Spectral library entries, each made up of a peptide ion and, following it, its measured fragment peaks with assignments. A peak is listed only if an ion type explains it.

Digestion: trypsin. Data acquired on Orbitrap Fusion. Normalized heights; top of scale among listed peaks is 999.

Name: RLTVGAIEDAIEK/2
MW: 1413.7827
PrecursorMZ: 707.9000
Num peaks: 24
129.102 999 y1-H2O+
130.085 196 y1-NH3+
147.112 505 y1+
157.132 152 internal AI-CO
185.128 116 internal AI
215.139 94 internal LT
228.134 325 internal VGA
258.145 341 y2-H2O+
276.155 382 y2+
389.238 101 y3+
460.276 284 y4+
478.266 164 b9++
513.782 213 b10++
575.302 147 y5+
598.370 112 b6+
699.385 354 p-NH3++
711.455 182 b7+
840.492 175 b8+
955.532 669 b9+
1026.557 647 b10+
1139.643 581 b11+
1145.610 102 y11+
1240.688 96 y12-H2O+
1268.683 424 b12+
Confidence: 99%

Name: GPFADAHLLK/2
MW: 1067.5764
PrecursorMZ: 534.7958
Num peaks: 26
120.081 433 immonium F
127.087 950 a2+
129.102 340 y1-H2O+
130.086 155 y1-NH3+
147.113 362 y1+
155.082 995 b2+
260.197 227 y2+
274.155 150 a3+
284.140 123 b3-H2O+
302.150 329 b3+
324.131 74 internal DAH
345.192 120 a4+
373.188 115 b4+
373.282 103 y3+
437.212 76 internal DAHL
457.759 122 y8++
506.284 352 y9++
510.339 136 y4+
525.788 91 p-H2O++
526.291 101 p-H2O++ isotope
581.376 328 y5+
696.402 553 y6+
767.439 999 y7+
809.392 157 b8+
914.504 777 y8+
922.478 160 b9+
Confidence: 99%

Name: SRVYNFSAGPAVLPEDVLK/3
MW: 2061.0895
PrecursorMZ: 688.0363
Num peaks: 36
169.097 118 internal PA
226.118 97 internal AGP
268.165 110 internal PAV
342.130 76 internal PED
350.698 72 y6++
381.250 46 internal PAVL
418.709 43 b7-H2O++
441.199 106 internal PEDV
474.294 45 y4+
491.741 57 b9++
531.260 46 b10-H2O++
540.266 45 b10++
540.820 163 y10++
554.281 121 internal PEDVL
575.786 65 b11++
620.318 101 b5+
682.365 54 p-NH3+++
700.388 999 y6+
739.389 54 a6+
767.387 110 b6+
813.473 547 y7+
836.405 99 b7-H2O+
854.420 139 b7+
897.462 123 a8+
907.436 43 b8-H2O+
908.447 46 b8-H2O+ isotope
912.541 354 y8+
925.455 280 b8+
954.483 88 a9+
964.463 60 b9-H2O+
982.475 648 b9+
1080.630 214 y10+
1137.653 77 y11+
1150.562 206 b11+
1208.686 48 y12+
1249.637 117 b12+
Confidence: 99%